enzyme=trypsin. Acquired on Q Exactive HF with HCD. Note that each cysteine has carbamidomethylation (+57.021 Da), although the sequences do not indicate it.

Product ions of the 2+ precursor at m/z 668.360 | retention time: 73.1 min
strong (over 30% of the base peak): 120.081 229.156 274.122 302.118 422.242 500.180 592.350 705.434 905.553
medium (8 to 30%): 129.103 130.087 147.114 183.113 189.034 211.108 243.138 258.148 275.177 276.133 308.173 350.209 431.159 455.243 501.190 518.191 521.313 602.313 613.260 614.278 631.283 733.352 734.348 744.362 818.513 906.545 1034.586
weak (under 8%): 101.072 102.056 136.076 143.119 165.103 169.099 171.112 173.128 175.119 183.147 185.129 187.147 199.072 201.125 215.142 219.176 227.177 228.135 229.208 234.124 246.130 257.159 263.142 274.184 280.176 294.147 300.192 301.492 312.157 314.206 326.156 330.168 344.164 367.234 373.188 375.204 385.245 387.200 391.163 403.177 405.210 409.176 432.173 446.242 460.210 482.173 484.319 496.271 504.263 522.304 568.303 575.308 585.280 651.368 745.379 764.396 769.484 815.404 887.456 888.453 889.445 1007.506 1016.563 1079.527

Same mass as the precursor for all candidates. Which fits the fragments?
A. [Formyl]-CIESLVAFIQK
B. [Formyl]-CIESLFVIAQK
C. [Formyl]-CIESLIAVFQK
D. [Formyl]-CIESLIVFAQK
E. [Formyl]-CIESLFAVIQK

Answer: C ([Formyl]-CIESLIAVFQK). Count the b and y ions that match: 10 for A, 10 for B, 15 for C, 12 for D and 10 for E.

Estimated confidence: 90%
Peaks accounted for: 101.072 (Imm-Q), 102.056 (Imm-E), 120.081 (Imm-F), 129.103 (y1-H2O+), 130.087 (y1-NH3+), 143.119 (int(AV-CO)), 147.114 (y1+), 171.112 (int(AV)), 173.128 (int(SL-CO)), 183.113 (int(SL-H2O)), 185.129 (int(IA)), 189.034 (b1+), 201.125 (int(SL)), 227.177 (int(LI)), 258.148 (y2-NH3+), 274.122 (a2+), 275.177 (y2+), 302.118 (b2+), 312.157 (int(IES-H2O)), 330.168 (int(IES)), 375.204 (int(VFQ)), 385.245 (int(SLIA)), 405.210 (y3-NH3+), 422.242 (y3+), 431.159 (b3+), 446.242 (int(AVFQ)), 500.180 (b4-H2O+), 518.191 (b4+), 521.313 (y4+), 592.350 (y5+), 613.260 (b5-H2O+), 631.283 (b5+), 705.434 (y6+), 744.362 (b6+), 815.404 (b7+), 818.513 (y7+), 905.553 (y8+), 1034.586 (y9+)